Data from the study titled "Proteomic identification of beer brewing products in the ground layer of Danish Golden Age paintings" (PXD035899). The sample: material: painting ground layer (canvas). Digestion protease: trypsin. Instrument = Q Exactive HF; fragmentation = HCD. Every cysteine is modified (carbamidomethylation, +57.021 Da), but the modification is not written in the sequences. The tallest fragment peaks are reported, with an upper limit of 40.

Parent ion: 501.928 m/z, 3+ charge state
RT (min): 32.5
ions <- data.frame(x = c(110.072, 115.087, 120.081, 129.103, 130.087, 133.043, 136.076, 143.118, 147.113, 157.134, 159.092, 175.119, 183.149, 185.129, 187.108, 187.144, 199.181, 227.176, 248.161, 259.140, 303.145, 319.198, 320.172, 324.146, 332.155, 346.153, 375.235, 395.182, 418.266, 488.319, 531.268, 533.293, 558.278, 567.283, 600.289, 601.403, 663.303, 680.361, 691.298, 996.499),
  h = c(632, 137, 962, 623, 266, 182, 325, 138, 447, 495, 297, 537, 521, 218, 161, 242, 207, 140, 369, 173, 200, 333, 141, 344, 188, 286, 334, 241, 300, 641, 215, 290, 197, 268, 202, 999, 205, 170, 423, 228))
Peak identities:
  147.113 y1
  248.161 y2
  319.198 y3
  418.266 y4
  533.293 y5
  680.361 y6
  996.499 y10
  567.283 y11(2+)
  185.129 b2
  129.103 y1-H2O
  130.087 y1-NH3
  558.278 y11-H2O(2+)
  157.134 a2
  324.146 int WH
  395.182 int AWH
  110.072 immonium H
  120.081 immonium F
  159.092 immonium W
Proposed peptide: LAWHSAGTFDVATK [secure, 99%]
Chemical formula: C69H102N18O20; Calculated mass: 1502.7518 Da; Intensity explained: 50%; Bonds covered: 9 of 13; Order not fixed by the main ion series: L1-A2, S5-T8